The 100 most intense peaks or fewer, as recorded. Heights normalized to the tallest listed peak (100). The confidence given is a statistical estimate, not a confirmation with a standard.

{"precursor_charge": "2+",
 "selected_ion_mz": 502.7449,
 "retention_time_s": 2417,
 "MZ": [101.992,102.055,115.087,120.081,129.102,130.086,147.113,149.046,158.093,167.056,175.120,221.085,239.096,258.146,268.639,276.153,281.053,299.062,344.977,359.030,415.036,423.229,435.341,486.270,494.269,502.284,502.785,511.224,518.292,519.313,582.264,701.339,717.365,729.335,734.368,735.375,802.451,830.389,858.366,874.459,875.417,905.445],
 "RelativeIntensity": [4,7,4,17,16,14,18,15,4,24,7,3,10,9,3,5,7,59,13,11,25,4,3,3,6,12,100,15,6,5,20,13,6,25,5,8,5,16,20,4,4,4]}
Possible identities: none found

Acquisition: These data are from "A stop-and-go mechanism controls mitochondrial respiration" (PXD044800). Species: Saccharomyces cerevisiae. Recorded for this sample: material: mitochondria. Enzyme used for proteolysis: trypsin. These spectra were measured on Orbitrap Exploris 480.